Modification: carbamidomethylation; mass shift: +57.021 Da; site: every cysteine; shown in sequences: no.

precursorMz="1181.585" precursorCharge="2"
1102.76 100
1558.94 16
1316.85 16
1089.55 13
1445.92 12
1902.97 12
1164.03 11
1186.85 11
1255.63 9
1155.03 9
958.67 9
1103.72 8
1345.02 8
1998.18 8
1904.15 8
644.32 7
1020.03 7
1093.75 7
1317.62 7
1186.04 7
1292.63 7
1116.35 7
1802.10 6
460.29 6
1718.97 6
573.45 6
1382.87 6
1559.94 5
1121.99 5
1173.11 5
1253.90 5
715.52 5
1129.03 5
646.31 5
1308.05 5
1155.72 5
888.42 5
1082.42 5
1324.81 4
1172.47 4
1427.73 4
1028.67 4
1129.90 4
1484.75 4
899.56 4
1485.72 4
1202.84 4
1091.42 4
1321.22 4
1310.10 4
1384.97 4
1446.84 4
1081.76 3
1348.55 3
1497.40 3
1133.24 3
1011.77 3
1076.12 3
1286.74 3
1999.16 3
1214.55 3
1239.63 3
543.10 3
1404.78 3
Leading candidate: GTPGFTGADLENLMNEAALLTAR (confidence 0.99)
Formula: C101H164N28O35S
Monoisotopic mass: 2361.1635 Da
From protein: ATP-dependent zinc metalloprotease FtsH (ftsH, A0AAC9QTL7)
Location: 364-386
Stretches of unproven order: G1-T2, P3-T6, G7-D9, N15-E16, L19-R23
Marked peaks:
573.45: y5
644.32: y6
715.52: y7
958.67: y9
1089.55: y10
1202.84: y11
1316.85: y12
1445.92: y13
1558.94: y14
1802.10: y17
1102.76: y21^2+
1404.78: b14
1718.97: b17
1427.73: y13-H2O
899.56: b10-H2O
1028.67: b11-H2O
1255.63: b13-H2O
1998.18: b20-H2O
1902.97: y18 or b19
1446.84: y13 isotope
1559.94: y14 isotope

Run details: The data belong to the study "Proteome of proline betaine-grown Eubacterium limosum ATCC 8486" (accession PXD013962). The material is from Eubacterium limosum. The sample: strain: ATCC 8486; material: cells; medium: defined medium with 50 mM proline betaine; treatment: growth substrate proline betaine. The peptides result from digestion with trypsin. Tandem mass spectra were obtained on Orbitrap Fusion. The fragment scans are low resolution (about ±0.5 m/z).